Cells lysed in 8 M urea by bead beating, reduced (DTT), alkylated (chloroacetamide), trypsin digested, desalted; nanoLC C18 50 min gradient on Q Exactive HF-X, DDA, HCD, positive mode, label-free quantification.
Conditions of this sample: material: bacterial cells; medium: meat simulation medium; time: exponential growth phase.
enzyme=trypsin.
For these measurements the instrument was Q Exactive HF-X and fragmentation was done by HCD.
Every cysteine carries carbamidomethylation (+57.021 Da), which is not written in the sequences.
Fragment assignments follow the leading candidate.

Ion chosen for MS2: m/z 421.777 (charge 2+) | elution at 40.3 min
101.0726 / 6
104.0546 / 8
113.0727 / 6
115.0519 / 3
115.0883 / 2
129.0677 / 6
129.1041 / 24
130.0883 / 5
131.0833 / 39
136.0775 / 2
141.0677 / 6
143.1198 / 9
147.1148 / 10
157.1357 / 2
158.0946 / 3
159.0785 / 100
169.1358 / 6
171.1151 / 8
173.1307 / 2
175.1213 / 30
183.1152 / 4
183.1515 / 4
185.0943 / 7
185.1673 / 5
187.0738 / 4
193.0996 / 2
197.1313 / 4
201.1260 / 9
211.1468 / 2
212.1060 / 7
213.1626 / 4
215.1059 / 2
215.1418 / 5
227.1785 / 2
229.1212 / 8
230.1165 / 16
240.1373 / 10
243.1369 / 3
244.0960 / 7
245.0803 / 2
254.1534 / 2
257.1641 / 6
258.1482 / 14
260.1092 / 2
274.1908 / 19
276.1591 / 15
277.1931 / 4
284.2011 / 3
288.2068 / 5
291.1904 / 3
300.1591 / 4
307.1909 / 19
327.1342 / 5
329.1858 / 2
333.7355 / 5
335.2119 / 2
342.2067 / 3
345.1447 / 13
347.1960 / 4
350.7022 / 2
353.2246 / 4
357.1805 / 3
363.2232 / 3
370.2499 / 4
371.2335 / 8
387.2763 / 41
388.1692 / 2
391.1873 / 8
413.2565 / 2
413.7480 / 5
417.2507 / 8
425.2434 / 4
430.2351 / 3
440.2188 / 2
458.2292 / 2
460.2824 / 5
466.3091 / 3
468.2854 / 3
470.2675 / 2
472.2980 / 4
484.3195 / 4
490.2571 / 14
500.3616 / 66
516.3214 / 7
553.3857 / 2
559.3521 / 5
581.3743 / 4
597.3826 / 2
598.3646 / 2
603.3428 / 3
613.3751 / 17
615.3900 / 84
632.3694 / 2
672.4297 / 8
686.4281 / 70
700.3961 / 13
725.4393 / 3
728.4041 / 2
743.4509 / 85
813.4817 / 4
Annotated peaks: {"147.1148": "y(1) +K", "276.1591": "y(2) +E", "347.1960": "y(3) +A", "460.2824": "y(4) +I", "559.3521": "y(5) +V", "171.1151": "b(2) +VA", "284.2011": "b(3) +I", "129.1041": "y(1)-H2O", "130.0883": "y(1)-NH3", "258.1482": "y(2)-H2O", "329.1858": "y(3)-H2O", "143.1198": "a(2)"}
Peptide: VAIVIAEK, probability 0.90
Elemental formula: C39H71N9O11
Calculated monoisotopic mass: 841.5273 Da
Bonds covered: 6 of 7
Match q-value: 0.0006
Protein's organism: Carnobacterium divergens
Measured neutral mass: 841.539 Da
Looks chimeric with: TGADLLVR [z=2] - b(2) 159.0785, y(1) 175.1213, b(3) 230.1165, y(2) 274.1908, b(4) 345.1447, y(3) 387.2763, b(5) 458.2292, y(4) 500.3616, y(5) 615.3900, y(6) 686.4281, y(7) 743.4509